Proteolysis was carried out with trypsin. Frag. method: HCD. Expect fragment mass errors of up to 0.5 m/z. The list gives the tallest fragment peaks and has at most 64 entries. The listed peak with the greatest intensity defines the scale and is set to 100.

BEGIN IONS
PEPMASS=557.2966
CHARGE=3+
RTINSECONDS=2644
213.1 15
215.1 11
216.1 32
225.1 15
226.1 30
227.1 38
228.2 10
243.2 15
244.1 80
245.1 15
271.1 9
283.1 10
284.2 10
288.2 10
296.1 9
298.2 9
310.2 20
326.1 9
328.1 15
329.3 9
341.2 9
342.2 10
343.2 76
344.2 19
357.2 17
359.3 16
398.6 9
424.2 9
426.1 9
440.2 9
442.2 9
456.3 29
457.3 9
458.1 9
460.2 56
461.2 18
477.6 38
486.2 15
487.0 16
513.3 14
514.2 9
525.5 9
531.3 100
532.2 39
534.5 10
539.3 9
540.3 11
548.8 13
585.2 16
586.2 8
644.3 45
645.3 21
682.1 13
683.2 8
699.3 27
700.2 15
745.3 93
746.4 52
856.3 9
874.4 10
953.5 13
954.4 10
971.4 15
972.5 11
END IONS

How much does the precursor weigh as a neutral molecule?
1668.868 Da, which is the difference m/z − 1.00728 multiplied by 3.

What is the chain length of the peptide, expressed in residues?
Length: 15 residues.

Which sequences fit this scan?
NEVIENPETIATAIR
Match probability: 0.99

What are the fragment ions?
216.1: a2, 244.1: b2, 271.1: y2-NH3, 288.2: y2, 326.1: b3-NH3, 341.2: y3-H2O, 342.2: y3-NH3, 343.2: b3, 359.3: y3, 398.6: b7²⁺, 456.3: b4, 457.3: b4 iso1, 460.2: y4, 461.2: y4 iso1, 486.2: y9²⁺, 531.3: y5, 532.2: y5 iso1, 585.2: b5, 644.3: y6, 645.3: y6 iso1, 699.3: b6, 700.2: b6 iso1, 745.3: y7, 746.4: y7 iso1, 874.4: y8, 971.4: y9, 972.5: y9 iso1

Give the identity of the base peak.
The peak at m/z 531.3 is the ion y5, which here means the last 5 residues (ATAIR), charge 1+.

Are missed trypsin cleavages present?
No, none.

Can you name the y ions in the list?
y2, y3, y4, y5, y6, y7, y8 and y9.

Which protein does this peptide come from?
Threonine synthase (thrC, P04990), residues 225 to 239.